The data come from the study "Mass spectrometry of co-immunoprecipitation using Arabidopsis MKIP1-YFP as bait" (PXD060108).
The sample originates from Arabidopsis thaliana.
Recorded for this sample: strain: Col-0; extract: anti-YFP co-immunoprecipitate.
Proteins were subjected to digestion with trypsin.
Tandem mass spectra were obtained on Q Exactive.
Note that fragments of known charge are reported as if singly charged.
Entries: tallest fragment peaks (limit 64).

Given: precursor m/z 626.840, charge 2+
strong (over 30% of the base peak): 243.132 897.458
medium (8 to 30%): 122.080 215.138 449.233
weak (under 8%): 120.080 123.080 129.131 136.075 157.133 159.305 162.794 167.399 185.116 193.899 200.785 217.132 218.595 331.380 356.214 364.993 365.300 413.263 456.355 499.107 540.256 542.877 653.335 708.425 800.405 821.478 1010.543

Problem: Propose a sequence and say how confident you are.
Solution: LEIPFIAMYR
Confidence in the match: 99%

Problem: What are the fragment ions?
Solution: 120.080 Imm-F, 136.075 Imm-Y, 215.138 a2, 243.132 b2, 356.214 b3, 449.233 y7^2+, 540.256 y4, 653.335 y5, 800.405 y6, 897.458 y7, 1010.543 y8

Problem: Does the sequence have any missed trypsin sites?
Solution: No missed cleavages.

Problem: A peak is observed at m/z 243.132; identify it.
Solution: Peak at m/z 243.132, assigned b2: the first 2 residues (LE), charge 1+.

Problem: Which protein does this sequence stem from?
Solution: Transcription elongation factor SPT6 homolog (SPT6, A8MS85), residues 338 to 347 (other genes whose proteins hold it: 8).